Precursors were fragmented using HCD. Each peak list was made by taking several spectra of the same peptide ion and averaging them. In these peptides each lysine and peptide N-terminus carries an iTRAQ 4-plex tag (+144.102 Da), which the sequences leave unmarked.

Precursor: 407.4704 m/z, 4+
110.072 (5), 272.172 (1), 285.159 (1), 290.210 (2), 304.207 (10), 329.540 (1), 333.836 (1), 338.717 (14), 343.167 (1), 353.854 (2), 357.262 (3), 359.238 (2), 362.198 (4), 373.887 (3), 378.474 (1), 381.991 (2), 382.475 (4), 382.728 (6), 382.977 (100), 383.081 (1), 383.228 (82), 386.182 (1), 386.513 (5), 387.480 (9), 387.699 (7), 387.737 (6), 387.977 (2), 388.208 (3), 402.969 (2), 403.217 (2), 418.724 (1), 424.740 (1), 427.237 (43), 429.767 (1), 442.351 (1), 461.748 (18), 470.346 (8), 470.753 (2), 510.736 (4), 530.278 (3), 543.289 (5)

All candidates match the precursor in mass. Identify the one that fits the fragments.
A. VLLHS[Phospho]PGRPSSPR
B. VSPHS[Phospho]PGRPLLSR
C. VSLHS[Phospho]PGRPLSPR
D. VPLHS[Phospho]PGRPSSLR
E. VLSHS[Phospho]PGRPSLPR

VLLHS[Phospho]PGRPSSPR, option A.

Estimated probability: 0.99
Ions assigned:
mz,ion
272.172,y(2)
543.289,y(5)
427.237,y(8)++
285.159,y(8)+++
510.736,y(9)++
386.513,y(10)+++
357.262,b(2)
470.346,b(3)
304.207,b(4)++
362.198,b(8)+++
418.724,y(8)-NH3++
461.748,y(9)-H3PO4++
530.278,y(10)-H3PO4++
338.717,b(5)-H3PO4++
442.351,a(3)
382.977,prec-H3PO4++++
402.969,prec-H2O++++
403.217,prec-NH3++++
110.072,Imm-H
383.228,prec-H3PO4++++ M+1